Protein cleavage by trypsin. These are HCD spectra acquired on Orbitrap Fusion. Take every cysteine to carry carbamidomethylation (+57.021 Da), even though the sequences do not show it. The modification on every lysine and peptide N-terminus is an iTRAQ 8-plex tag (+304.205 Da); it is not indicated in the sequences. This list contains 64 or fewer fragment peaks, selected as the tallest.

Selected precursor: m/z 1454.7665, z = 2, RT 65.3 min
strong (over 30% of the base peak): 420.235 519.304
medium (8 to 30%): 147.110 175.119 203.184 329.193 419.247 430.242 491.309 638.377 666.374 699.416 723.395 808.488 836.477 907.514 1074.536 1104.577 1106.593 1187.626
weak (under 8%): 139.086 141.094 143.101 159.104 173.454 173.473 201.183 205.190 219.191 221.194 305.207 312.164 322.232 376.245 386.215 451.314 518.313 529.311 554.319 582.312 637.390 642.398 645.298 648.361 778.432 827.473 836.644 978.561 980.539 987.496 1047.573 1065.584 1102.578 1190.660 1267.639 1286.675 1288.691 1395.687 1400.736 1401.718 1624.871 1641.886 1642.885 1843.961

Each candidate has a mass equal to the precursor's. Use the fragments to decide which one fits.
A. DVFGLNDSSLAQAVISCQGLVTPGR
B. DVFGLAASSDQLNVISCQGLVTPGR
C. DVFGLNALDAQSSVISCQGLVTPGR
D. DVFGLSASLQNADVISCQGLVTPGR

Final answer: B, DVFGLAASSDQLNVISCQGLVTPGR.

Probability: 99%
Peak labels: y1 175.119, y3-NH3 312.164, y3 329.193, b1 420.235, y4 430.242, a2 491.309, b2 519.304, y5 529.311, a3 638.377, y6 642.398, b3-H2O 648.361, b3 666.374, y7 699.416, b4 723.395, a5 808.488, y8 827.473, b5 836.477, b6 907.514, b7 978.561, y9 987.496, b8-H2O 1047.573, b8 1065.584, y10 1074.536, y11 1187.626, b10 1267.639, y12 1286.675, b11 1395.687, y13 1400.736, y15-NH3 1624.871, y15 1641.886, y15 M+1 1642.885, y17 1843.961